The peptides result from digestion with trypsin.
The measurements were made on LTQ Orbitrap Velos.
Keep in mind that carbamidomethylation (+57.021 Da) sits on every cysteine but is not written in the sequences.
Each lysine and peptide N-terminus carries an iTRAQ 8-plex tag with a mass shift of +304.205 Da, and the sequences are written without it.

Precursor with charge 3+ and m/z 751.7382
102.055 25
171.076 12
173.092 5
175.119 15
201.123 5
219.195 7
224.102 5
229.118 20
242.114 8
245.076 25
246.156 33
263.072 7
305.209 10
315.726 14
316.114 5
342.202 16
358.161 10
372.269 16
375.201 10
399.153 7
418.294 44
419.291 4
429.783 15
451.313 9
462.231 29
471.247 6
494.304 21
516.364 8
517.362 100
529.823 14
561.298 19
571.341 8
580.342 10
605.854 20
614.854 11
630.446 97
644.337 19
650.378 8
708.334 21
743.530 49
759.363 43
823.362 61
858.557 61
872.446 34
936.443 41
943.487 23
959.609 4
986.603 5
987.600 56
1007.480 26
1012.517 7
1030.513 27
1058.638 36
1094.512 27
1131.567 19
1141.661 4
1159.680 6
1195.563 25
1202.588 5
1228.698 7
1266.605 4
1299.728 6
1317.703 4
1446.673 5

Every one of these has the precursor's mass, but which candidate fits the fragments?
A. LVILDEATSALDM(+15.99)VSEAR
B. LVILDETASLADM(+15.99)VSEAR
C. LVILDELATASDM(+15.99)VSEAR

A fits best.

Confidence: almost certain
Fragment ions: y1 +R (175.119), y2 +A (246.156), y3 +E (375.201), y4 +S (462.231), y5 +V (561.298), y6 +M(+15.99) (708.334), y7 +D (823.362), y8 +L (936.443), y9 +A (1007.480), y10 +S (1094.512), y11 +T (1195.563), y12 +A (1266.605), b1 +L (418.294), b2 +V (517.362), b3 +I (630.446), b4 +L (743.530), b5 +D (858.557), b6 +E (987.600), b7 +A (1058.638), b8 +T (1159.680), y6-CH4SO (644.337), y7-CH4SO (759.363), y8-CH4SO (872.446), y9-CH4SO (943.487), y10-CH4SO (1030.513), y11-CH4SO (1131.567), y14-CH4SO (1446.673), b8-H2O (1141.661), b9-H2O (1228.698), b10-H2O (1299.728), a6 (959.609), AT internal (173.092), LD-CO internal (201.123), LD internal (229.118), DE internal (245.076), DEA internal (316.114), ILD internal (342.202), LDE internal (358.161), ILDE internal (471.247), immonium E (102.055)